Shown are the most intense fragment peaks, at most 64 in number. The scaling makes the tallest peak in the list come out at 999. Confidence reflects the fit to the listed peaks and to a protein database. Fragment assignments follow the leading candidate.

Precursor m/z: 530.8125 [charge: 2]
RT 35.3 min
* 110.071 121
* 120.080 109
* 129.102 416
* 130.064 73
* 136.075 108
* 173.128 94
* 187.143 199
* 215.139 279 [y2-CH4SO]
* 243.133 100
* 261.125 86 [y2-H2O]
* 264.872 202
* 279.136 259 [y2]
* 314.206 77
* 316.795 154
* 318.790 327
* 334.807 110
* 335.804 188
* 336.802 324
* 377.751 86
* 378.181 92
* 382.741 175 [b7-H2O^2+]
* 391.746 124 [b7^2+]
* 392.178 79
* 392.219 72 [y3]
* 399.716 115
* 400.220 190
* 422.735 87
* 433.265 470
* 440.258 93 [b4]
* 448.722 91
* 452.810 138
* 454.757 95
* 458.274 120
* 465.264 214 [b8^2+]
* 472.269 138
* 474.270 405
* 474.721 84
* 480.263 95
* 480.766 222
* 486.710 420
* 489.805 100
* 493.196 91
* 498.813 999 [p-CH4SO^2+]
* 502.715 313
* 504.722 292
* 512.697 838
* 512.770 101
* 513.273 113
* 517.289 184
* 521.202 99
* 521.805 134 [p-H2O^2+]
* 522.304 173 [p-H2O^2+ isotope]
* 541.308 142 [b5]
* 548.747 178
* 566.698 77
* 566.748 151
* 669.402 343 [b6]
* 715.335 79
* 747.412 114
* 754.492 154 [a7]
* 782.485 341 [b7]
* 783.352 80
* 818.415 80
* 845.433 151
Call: RSPVTKIM[Oxidation]L
Confidence in the match: about even
Other possibilities: DVRIGKLM[Oxidation]L - about even
More than one sequence is compatible with the scan.

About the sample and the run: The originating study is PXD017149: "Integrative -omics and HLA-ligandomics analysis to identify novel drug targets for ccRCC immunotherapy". organism=Homo sapiens. Conditions of this sample: material: tumor tissue; clinical group: clear cell renal cell carcinoma; extract: HLA class I peptides (W6/32 immunoprecipitation). Note that the peptides were measured with no protease digestion. Setup: LTQ Orbitrap, HCD.